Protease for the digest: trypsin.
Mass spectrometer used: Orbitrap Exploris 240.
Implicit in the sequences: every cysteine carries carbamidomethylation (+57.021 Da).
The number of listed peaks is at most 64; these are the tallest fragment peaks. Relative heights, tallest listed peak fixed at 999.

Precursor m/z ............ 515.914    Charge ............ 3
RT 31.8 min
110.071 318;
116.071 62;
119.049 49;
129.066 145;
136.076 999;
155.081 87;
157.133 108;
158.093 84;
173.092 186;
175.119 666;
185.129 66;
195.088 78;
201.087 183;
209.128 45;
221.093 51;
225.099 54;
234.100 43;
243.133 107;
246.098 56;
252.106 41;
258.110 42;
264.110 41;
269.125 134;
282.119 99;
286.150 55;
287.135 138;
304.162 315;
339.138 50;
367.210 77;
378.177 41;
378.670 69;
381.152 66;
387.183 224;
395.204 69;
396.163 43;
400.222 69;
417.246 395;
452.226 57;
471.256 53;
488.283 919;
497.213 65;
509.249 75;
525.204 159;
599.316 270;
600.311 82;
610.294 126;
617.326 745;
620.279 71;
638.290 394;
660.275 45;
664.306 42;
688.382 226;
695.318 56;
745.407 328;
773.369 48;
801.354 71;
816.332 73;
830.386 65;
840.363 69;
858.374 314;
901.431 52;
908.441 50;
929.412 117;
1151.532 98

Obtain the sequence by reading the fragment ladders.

Precursor neutral mass is 1544.720 Da (m/z 515.914, charge state 3+).

Beginning at water plus a proton (19.018), read the y ions from the C-terminus:
y1 175.119: +156.101 = R
y2 304.162: +129.043 = E
y3 417.246: +113.084 = L/I
y4 488.283: +71.037 = A
y5 617.326: +129.043 = E
y(n) 908.441: +291.115 = a gap that may be Q + Y (this step gives no order)
y(n) 1151.532: +243.091 = a gap that may be D + Q, or E + N, or G + W (this step gives no order)
MH+ exceeds the last y ion by 394.20, corresponding to a stretch of undetermined residues

Reading the b ions from the N-terminus, with a proton (1.007) as the start:
b(n) 395.204: +394.197 = a stretch of undetermined residues
b(n) 452.226: +57.022 = G
b(n) 509.249: +57.023 = G
b(n) 638.290: +129.041 = E
b(n) 801.354: +163.064 = Y
b(n) 858.374: +57.020 = G
b(n) 929.412: +71.038 = A

Combined: <gap 394.197>GGEYGAEALER. These steps give only the mass of each gap. Leu and Ile weigh the same, so both are written L.

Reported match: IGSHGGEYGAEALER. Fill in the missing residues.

394.197 = IGSH (calculated 394.196)
The peptide's calculated mass is 1544.722 Da.

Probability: 99%
Explained peaks: 110.071 is H immonium, 129.066 is internal GA, 136.076 is Y immonium, 157.133 is internal AL-CO, 158.093 is y1-NH3, 173.092 is internal AE-CO, 175.119 is y1, 185.129 is internal AL, 195.088 is internal HG, 201.087 is internal AE, 209.128 is y3++, 221.093 is internal YG, 225.099 is internal SH, 243.133 is internal LE, 258.110 is internal GAE, 264.110 is internal GSH-H2O, 282.119 is internal GSH, 286.150 is y2-H2O, 287.135 is y2-NH3, 304.162 is y2, 367.210 is a4, 381.152 is internal HGGE, 395.204 is b4, 400.222 is y3-NH3, 417.246 is y3, 452.226 is b5, 471.256 is y4-NH3, 488.283 is y4, 509.249 is b6, 599.316 is y5-H2O, 610.294 is a7, 617.326 is y5, 620.279 is b7-H2O, 638.290 is b7, 773.369 is precursor++, 801.354 is b8, 840.363 is b9-H2O, 858.374 is b9, 908.441 is y8, 929.412 is b10, 1151.532 is y11